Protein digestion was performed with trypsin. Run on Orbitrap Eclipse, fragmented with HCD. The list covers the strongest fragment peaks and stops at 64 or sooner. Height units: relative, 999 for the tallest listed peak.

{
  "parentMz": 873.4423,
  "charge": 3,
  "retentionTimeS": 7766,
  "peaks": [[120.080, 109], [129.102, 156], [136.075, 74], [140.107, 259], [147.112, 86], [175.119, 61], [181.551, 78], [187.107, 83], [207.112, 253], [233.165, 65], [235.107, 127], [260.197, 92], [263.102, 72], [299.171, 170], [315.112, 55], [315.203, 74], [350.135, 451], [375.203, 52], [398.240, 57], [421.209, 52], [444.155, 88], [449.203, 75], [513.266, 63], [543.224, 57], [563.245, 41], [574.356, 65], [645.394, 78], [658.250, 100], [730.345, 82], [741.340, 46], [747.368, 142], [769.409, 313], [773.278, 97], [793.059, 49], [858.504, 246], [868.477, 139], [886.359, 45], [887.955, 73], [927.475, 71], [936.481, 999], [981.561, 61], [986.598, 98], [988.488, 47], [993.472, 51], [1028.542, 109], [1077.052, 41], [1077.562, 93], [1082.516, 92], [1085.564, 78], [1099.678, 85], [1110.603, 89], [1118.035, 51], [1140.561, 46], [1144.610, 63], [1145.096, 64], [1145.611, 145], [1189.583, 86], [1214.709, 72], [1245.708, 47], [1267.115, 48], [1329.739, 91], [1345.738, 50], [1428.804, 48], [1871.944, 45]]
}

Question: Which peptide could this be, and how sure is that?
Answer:
1. SFDVNK[Propionyl]PGC[Carbamidomethyl]EVDDLKGGVAGGSILK 90%

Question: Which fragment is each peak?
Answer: 936.481 y19++, 350.135 b3, 207.112 a2, 858.504 y10, 299.171 int(NK[Propionyl]), 129.102 y1-H2O, 747.368 b6, 235.107 b2, 1028.542 y20++, 120.080 Imm-F, 658.250 int(PGC[Carbamidomethyl]EVD), 986.598 y11, 1077.562 y21-NH3++ iso1, 260.197 y2, 1329.739 y14, 444.155 int(PGC[Carbamidomethyl]E), 147.112 y1, 1099.678 y12, 730.345 b6-NH3, 645.394 y7, 1085.564 y21++, 449.203 b4, 887.955 y18++, 1214.709 y13, 263.102 int(FD), 927.475 y19-H2O++, 574.356 y6, 513.266 int(DVNK[Propionyl]), 398.240 int(VNK[Propionyl]), 543.224 int(PGC[Carbamidomethyl]EV), 315.112 int(PGC[Carbamidomethyl]), 421.209 a4, 1428.804 y15, 1871.944 y19, 563.245 b5, 1077.052 y21-NH3++

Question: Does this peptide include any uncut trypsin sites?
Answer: 1 missed: after K15.

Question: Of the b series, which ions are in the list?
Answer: b2, b3, b4, b5 and b6.

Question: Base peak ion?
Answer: Identity of m/z 936.481: y19++ - the last 19 residues (PGCEVDDLKGGVAGGSILK), charge 2+.

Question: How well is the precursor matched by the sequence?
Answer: The m/z calculates to 873.4425, so the error is -0.3 ppm.